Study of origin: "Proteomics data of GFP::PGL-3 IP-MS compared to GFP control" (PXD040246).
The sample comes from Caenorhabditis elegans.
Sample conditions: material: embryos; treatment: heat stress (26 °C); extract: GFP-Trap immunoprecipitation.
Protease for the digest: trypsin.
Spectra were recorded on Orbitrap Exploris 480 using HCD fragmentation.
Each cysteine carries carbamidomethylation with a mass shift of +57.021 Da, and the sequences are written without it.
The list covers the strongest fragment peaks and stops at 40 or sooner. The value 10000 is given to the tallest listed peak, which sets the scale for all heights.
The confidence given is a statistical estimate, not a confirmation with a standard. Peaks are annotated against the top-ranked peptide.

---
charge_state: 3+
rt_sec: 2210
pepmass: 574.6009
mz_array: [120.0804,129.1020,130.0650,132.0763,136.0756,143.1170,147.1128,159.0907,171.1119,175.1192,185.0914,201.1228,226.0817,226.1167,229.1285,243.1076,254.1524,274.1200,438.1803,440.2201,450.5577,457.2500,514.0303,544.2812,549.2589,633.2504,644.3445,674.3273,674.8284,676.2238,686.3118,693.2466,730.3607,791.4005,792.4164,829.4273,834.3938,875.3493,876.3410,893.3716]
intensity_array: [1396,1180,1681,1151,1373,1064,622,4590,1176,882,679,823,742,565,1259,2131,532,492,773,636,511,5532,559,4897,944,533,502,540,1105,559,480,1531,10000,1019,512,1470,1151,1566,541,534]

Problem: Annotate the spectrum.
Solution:
Y immonium: 136.08
W immonium: 159.09
y1: 175.12
SP internal: 185.09
VT internal: 201.12
b2-NH3: 226.08
PQ internal: 226.12
y4^2: 229.13
b2: 243.11
WS internal: 274.12
y4-NH3: 440.22
y4: 457.25
y5: 544.28
b6-NH3: 676.22
b6: 693.25
y6: 730.36
y7: 829.43
b8-H2O: 875.35
b8-NH3: 876.34

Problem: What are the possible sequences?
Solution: NQYDGDVTVWSPQGR, probability 0.99